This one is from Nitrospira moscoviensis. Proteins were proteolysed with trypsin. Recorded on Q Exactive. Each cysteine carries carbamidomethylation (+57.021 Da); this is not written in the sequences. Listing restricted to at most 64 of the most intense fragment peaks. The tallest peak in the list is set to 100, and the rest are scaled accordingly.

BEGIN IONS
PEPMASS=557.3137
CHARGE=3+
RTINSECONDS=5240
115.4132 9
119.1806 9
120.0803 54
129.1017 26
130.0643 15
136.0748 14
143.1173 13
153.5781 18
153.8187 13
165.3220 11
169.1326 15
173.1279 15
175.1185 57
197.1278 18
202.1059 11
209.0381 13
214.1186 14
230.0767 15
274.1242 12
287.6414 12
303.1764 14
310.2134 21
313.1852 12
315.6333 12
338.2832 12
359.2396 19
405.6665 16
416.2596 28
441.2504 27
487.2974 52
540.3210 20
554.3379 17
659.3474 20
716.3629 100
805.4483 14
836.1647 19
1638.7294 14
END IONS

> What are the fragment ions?
175.1185,y1
303.1764,y2
416.2596,y3
487.2974,y4
659.3474,y6
716.3629,y7
197.1278,b2
540.3210,b5
169.1326,a2
230.0767,GGD internal
310.2134,PVL internal
313.1852,ALQ internal
441.2504,PVLM internal
554.3379,PVLML internal

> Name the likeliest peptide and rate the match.
VPVLMLTSLGGDALQR, 0.99

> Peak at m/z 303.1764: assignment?
The peak at m/z 303.1764 is y2: the last 2 residues (QR), charge 1+.

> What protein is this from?
Response regulatory domain-containing protein (NITMOv2_2694, A0A0K2GDS0), residues 82 to 97.